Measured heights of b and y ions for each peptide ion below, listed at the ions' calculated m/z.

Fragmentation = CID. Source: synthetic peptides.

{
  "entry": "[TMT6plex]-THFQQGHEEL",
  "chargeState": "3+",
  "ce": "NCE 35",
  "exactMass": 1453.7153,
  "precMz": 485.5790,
  "peak_list": [[234.642, 12.5, "b2^2"], [308.176, 18.7, "b3^2"], [356.667, 31.2, "y6^2"], [372.206, 68.7, "b4^2"], [390.187, 31.2, "y3"], [420.696, 6.2, "y7^2"], [436.235, 37.5, "b5^2"], [464.746, 25.0, "b6^2"], [468.277, 100.0, "b2"], [494.230, 18.7, "y8^2"], [533.275, 75.0, "b7^2"], [584.267, 31.2, "y5"], [597.796, 87.5, "b8^2"], [615.345, 18.7, "b3"], [662.318, 87.5, "b9^2"], [712.326, 18.7, "y6"], [743.404, 6.2, "b4"], [928.484, 6.2, "b6"]]
}

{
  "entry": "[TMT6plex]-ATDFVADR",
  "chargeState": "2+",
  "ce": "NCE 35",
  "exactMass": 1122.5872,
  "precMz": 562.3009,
  "peak_list": [[175.119, 22.0, "y1"], [230.629, 1.0, "y4^2"], [290.146, 1.0, "y2"], [301.207, 6.0, "b1"], [361.183, 2.0, "y3"], [402.255, 4.0, "b2"], [460.251, 2.0, "y4"], [517.282, 100.0, "b3"], [607.320, 93.0, "y5"], [664.350, 20.0, "b4"], [722.347, 4.0, "y6"], [763.419, 24.0, "b5"], [823.394, 9.0, "y7"], [834.456, 14.0, "b6"], [949.483, 74.0, "b7"]]
}

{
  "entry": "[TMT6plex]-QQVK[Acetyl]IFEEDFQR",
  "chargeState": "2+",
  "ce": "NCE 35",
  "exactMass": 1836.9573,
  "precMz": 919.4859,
  "peak_list": [[303.178, 3.0, "y2"], [358.229, 31.0, "b1"], [450.246, 100.0, "y3"], [486.287, 42.0, "b2"], [565.273, 29.0, "y4"], [585.356, 29.0, "b3"], [676.846, 6.0, "y10^2"], [694.315, 35.0, "y5"], [755.461, 84.0, "b4"], [823.358, 18.0, "y6"], [832.430, 3.0, "b11^2"], [868.545, 78.0, "b5"], [970.427, 56.0, "y7"], [1015.614, 33.0, "b6"], [1083.510, 43.0, "y8"], [1144.656, 41.0, "b7"], [1253.616, 52.0, "y9"], [1273.699, 31.0, "b8"], [1352.684, 25.0, "y10"], [1388.726, 83.0, "b9"], [1480.743, 22.0, "y11"], [1535.794, 6.0, "b10"], [1663.853, 11.0, "b11"]]
}

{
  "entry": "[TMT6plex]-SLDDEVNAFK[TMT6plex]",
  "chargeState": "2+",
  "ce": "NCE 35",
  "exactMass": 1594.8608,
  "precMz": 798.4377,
  "peak_list": [[317.202, 12.0, "b1"], [376.276, 28.0, "y1"], [430.286, 10.0, "b2"], [523.344, 28.0, "y2"], [545.313, 86.0, "b3"], [594.381, 19.0, "y3"], [660.340, 100.0, "b4"], [708.424, 32.0, "y4"], [807.493, 17.0, "y5"], [888.451, 21.0, "b6"], [936.535, 73.0, "y6"], [1002.494, 16.0, "b7"], [1051.562, 64.0, "y7"], [1073.531, 23.0, "b8"], [1166.589, 14.0, "y8"], [1220.600, 16.0, "b9"], [1279.673, 9.0, "y9"]]
}

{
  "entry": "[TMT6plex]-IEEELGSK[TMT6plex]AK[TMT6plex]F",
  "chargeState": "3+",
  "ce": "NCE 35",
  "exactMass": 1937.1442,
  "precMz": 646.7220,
  "peak_list": [[343.254, 19.7, "b1"], [472.297, 29.5, "b2"], [476.323, 11.5, "y4^2"], [519.839, 27.9, "y5^2"], [523.344, 21.3, "y2"], [548.350, 34.4, "y6^2"], [594.381, 41.0, "y3"], [601.339, 39.4, "b3"], [604.892, 83.6, "y7^2"], [669.413, 50.8, "y8^2"], [672.892, 24.6, "b8^2"], [708.411, 24.6, "b9^2"], [730.382, 52.5, "b4"], [733.935, 49.2, "y9^2"], [798.456, 100.0, "y10^2"], [843.466, 19.7, "b5"], [887.040, 4.9, "b10^2"], [900.488, 14.8, "b6"], [951.639, 3.3, "y4"], [987.520, 6.6, "b7"], [1038.671, 4.9, "y5"], [1095.693, 4.9, "y6"], [1208.777, 1.6, "y7"]]
}

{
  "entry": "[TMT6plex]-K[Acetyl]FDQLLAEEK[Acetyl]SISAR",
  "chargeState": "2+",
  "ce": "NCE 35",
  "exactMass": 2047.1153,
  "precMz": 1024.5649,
  "peak_list": [[333.188, 3.0, "y3"], [400.276, 23.0, "b1"], [446.272, 2.0, "y4"], [516.770, 1.0, "y9^2"], [533.304, 7.0, "y5"], [547.344, 13.0, "b2"], [662.371, 100.0, "b3"], [703.410, 23.0, "y6"], [790.430, 32.0, "b4"], [832.452, 25.0, "y7"], [858.474, 1.0, "b12^2"], [903.514, 48.0, "b5"], [937.509, 1.0, "b14^2"], [961.495, 22.0, "y8"], [1016.598, 4.0, "b6"], [1032.532, 23.0, "y9"], [1087.635, 21.0, "b7"], [1145.616, 27.0, "y10"], [1216.677, 21.0, "b8"], [1258.700, 13.0, "y11"], [1345.720, 14.0, "b9"], [1386.759, 51.0, "y12"], [1501.786, 11.0, "y13"], [1515.826, 6.0, "b10"], [1602.858, 3.0, "b11"], [1648.854, 19.0, "y14"], [1715.942, 1.0, "b12"], [1802.974, 1.0, "b13"], [1874.011, 3.0, "b14"]]
}

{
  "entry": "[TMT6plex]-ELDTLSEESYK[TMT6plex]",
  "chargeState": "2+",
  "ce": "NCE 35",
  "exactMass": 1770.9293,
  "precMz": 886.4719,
  "peak_list": [[359.213, 20.0, "b1"], [376.276, 15.0, "y1"], [472.297, 12.0, "b2"], [539.339, 12.0, "y2"], [587.324, 100.0, "b3"], [626.371, 36.0, "y3"], [688.371, 21.0, "b4"], [755.414, 27.0, "y4"], [801.456, 24.0, "b5"], [888.488, 2.0, "b6"], [971.488, 47.0, "y6"], [1017.530, 16.0, "b7"], [1084.572, 20.0, "y7"], [1146.573, 23.0, "b8"], [1185.620, 83.0, "y8"], [1233.605, 8.0, "b9"], [1300.647, 19.0, "y9"], [1396.668, 5.0, "b10"], [1413.731, 17.0, "y10"]]
}

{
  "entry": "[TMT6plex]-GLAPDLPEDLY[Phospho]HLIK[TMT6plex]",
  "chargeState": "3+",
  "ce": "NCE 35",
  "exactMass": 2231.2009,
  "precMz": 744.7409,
  "peak_list": [[245.184, 1.0, "y2^2"], [287.192, 3.0, "b1"], [301.726, 2.0, "y3^2"], [370.255, 10.0, "y4^2"], [376.276, 81.0, "y1"], [400.276, 9.0, "b2"], [471.313, 24.0, "b3"], [489.360, 74.0, "y2"], [491.770, 13.0, "y5^2"], [548.312, 14.0, "y6^2"], [568.366, 3.0, "b4"], [602.444, 40.0, "y3"], [605.825, 22.0, "y7^2"], [670.347, 28.0, "y8^2"], [683.393, 85.0, "b5"], [718.873, 100.0, "y9^2"], [739.503, 5.0, "y4"], [775.415, 64.0, "y10^2"], [796.477, 48.0, "b6"], [815.889, 41.0, "b12^2"], [832.929, 21.0, "y11^2"], [872.431, 54.0, "b13^2"], [881.455, 20.0, "y12^2"], [893.529, 2.0, "b7"], [916.974, 5.0, "y13^2"], [928.974, 19.0, "b14^2"], [973.516, 3.0, "y14^2"], [982.532, 10.0, "y5"], [1022.572, 15.0, "b8"], [1095.616, 5.0, "y6"], [1137.599, 18.0, "b9"], [1210.643, 3.0, "y7"], [1250.683, 9.0, "b10"], [1436.739, 2.0, "y9"], [1493.713, 9.0, "b11"]]
}

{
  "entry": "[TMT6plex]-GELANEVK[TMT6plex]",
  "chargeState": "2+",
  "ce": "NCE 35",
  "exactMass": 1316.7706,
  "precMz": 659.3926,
  "peak_list": [[287.192, 11.0, "b1"], [359.718, 3.0, "y4^2"], [376.276, 81.0, "y1"], [416.234, 78.0, "b2"], [475.344, 86.0, "y2"], [529.318, 53.0, "b3"], [600.355, 54.0, "b4"], [604.387, 27.0, "y3"], [714.398, 35.0, "b5"], [718.430, 54.0, "y4"], [789.467, 61.0, "y5"], [843.441, 100.0, "b6"], [902.551, 60.0, "y6"], [942.509, 53.0, "b7"], [1031.593, 10.0, "y7"]]
}

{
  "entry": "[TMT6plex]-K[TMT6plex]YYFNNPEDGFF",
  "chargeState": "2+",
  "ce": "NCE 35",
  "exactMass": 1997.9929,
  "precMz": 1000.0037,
  "peak_list": [[587.428, 6.0, "b1"], [644.858, 14.0, "b6^2"], [693.385, 5.0, "b7^2"], [711.298, 9.0, "y6"], [750.491, 2.0, "b2"], [757.906, 25.0, "b8^2"], [815.419, 100.0, "b9^2"], [825.341, 1.0, "y7"], [843.930, 13.0, "b10^2"], [913.555, 3.0, "b3"], [917.464, 14.0, "b11^2"], [1060.623, 3.0, "b4"], [1174.666, 5.0, "b5"], [1288.709, 16.0, "b6"], [1514.804, 2.0, "b8"]]
}

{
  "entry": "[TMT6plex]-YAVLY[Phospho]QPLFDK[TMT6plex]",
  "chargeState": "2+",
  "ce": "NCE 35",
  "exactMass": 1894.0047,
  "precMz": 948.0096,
  "peak_list": [[376.276, 58.0, "y1"], [393.234, 28.0, "b1"], [464.271, 48.0, "b2"], [491.303, 15.0, "y2"], [563.339, 68.0, "b3"], [638.371, 34.0, "y3"], [676.423, 41.0, "b4"], [751.455, 5.0, "y4"], [848.508, 100.0, "y5"], [919.453, 36.0, "b5"], [976.567, 14.0, "y6"], [1047.511, 76.0, "b6"], [1144.564, 3.0, "b7"], [1219.596, 35.0, "y7"], [1257.648, 28.0, "b8"], [1332.680, 55.0, "y8"], [1404.717, 17.0, "b9"], [1431.749, 30.0, "y9"], [1502.786, 22.0, "y10"], [1519.744, 66.0, "b10"]]
}

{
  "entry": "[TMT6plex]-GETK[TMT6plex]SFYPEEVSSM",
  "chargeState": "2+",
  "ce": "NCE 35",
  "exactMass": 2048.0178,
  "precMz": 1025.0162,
  "peak_list": [[416.234, 2.0, "b2"], [636.355, 22.0, "b7^2"], [684.882, 3.0, "b8^2"], [749.403, 19.0, "b9^2"], [778.329, 11.0, "y7"], [813.924, 100.0, "b10^2"], [863.459, 62.0, "b11^2"], [874.540, 5.0, "b4"], [906.975, 32.0, "b12^2"], [941.392, 17.0, "y8"], [950.491, 11.0, "b13^2"], [961.572, 25.0, "b5"], [1108.640, 14.0, "b6"], [1271.704, 42.0, "b7"], [1497.799, 2.0, "b9"], [1626.842, 2.0, "b10"], [1633.798, 2.0, "y12"]]
}

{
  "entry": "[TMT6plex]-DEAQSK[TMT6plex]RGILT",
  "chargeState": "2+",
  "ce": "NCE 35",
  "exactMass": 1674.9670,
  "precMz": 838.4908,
  "peak_list": [[345.197, 15.0, "b1"], [346.234, 1.0, "y3"], [474.240, 12.0, "b2"], [545.277, 6.0, "b3"], [559.356, 7.0, "y5"], [566.356, 1.0, "y8^2"], [601.875, 15.0, "y9^2"], [637.367, 21.0, "b7^2"], [666.396, 100.0, "y10^2"], [673.335, 7.0, "b4"], [722.420, 49.0, "b9^2"], [760.367, 17.0, "b5"], [778.962, 51.0, "b10^2"], [916.614, 4.0, "y6"], [1003.646, 8.0, "y7"], [1117.625, 3.0, "b6"], [1131.705, 4.0, "y8"], [1202.742, 12.0, "y9"], [1331.784, 11.0, "y10"]]
}